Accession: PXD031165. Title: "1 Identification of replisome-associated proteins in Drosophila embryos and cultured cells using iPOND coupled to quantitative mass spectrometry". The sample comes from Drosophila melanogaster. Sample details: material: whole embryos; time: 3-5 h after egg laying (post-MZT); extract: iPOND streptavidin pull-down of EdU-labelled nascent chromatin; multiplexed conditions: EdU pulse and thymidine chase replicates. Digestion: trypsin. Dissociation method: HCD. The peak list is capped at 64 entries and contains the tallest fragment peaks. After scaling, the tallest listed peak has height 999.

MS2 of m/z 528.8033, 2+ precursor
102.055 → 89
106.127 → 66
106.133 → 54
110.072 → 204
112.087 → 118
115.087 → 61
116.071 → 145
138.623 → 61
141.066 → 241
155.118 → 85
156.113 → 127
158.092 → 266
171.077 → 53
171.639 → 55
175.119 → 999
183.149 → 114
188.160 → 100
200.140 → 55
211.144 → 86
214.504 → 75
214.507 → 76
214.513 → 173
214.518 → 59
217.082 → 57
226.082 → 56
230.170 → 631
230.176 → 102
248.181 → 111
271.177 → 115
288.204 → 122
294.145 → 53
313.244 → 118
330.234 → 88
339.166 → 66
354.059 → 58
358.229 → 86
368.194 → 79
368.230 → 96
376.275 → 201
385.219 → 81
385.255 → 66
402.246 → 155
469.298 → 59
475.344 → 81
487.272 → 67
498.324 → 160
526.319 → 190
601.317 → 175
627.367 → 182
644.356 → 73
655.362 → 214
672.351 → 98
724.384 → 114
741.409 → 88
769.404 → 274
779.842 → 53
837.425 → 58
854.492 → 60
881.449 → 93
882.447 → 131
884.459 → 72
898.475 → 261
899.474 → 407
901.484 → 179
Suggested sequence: [TMT6plex]-QENAPIR (secure, 98%)
Modifications: a TMT 6/10/11-plex tag on the N-terminus | Molecular formula: C42[13C]4H78N13[15N]O14 | Calculated monoisotopic mass: 1055.5926 Da | Matched intensity: 39% | Bonds covered: 6 of 6 | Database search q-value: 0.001 | Order not fixed by the main ion series: none
Explained peaks: 175.119 is y1, 288.204 is y2, 385.255 is y3, 358.229 is b1, 487.272 is b2, 601.317 is b3, 672.351 is b4, 769.404 is b5, 158.092 is y1-NH3, 271.177 is y2-NH3, 368.230 is y3-NH3, 330.234 is a1, 644.356 is a4, 741.409 is a5, 102.055 is imm(E), 112.087 is imm(R-NH3), 230.170 is intact tag